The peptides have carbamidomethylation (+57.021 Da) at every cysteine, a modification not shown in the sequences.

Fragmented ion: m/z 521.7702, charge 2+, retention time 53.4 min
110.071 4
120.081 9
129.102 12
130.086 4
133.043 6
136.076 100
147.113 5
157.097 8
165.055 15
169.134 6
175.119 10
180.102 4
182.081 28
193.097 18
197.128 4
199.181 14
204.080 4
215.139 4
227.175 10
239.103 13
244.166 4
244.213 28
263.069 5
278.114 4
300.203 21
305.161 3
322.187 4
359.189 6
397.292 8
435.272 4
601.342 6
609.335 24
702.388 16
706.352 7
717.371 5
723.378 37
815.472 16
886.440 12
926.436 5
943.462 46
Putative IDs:
#1 VGYNSSLFR (99%)
Chemical formula: C47H71N13O14; Cleavages seen: 7 of 8; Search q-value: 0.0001; Protein match: Leucine-rich repeat containing protein (EHI_177990, C4M553); Neutral mass: 1041.526 Da; Order not fixed by the main ion series: none
What each peak is: 120.081 imm. F; 129.102 a2; 136.076 imm. Y; 157.097 b2; 175.119 y1; 278.114 int. YN; 305.161 y2-NH3; 322.187 y2; 435.272 y3; 609.335 y5; 706.352 y6-NH3; 723.378 y6; 886.440 y7; 926.436 y8-NH3; 943.462 y8

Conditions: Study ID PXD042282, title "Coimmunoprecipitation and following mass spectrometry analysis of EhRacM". Species sampled: Entamoeba histolytica HM-1:IMSS. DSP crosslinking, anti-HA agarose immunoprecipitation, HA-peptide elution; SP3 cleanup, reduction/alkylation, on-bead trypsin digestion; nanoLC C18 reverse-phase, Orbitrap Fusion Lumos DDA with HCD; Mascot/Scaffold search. Conditions of this sample: strain: HM-1:IMSS; material: trophozoites; genotype: empty vector (pEhEx-HA mock); treatment: DSP crosslinking; medium: BIS medium; extract: anti-HA co-immunoprecipitation eluate. Enzyme: trypsin. Instrument of acquisition: Orbitrap Fusion Lumos.